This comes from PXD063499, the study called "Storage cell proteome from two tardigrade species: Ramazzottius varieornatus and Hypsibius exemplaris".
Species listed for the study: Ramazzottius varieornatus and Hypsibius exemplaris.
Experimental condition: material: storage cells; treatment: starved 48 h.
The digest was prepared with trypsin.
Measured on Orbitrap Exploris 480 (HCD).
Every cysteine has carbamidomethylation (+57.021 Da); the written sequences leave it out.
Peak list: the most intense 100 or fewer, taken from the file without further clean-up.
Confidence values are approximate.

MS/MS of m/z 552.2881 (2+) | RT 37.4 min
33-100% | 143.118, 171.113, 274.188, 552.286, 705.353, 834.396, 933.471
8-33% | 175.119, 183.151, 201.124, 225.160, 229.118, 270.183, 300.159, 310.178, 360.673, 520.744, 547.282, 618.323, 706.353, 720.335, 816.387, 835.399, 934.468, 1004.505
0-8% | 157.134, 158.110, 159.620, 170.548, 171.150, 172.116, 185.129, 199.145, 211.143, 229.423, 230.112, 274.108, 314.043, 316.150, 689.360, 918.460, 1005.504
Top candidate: VAVESASADVR
Probability correct: 99%
Chemical formula: C45H78N14O18
Observed mass: 1102.562 Da
Order taken from the database: S7-D9
Peaks accounted for: a2 = 143.118, b2 = 171.113, b2 13C = 172.116, y1 = 175.119, int(VE-CO) = 201.124, int(VE) = 229.118, b3 = 270.183, y2 = 274.188, int(AVE) = 300.159, int(VES) = 316.150, y5 = 547.282, precursor^2 = 552.286, y6 = 618.323, y7 = 705.353, y7 13C = 706.353, y8-H2O = 816.387, y8 = 834.396, y8 13C = 835.399, y9 = 933.471, y9 13C = 934.468, y10 = 1004.505, y10 13C = 1005.504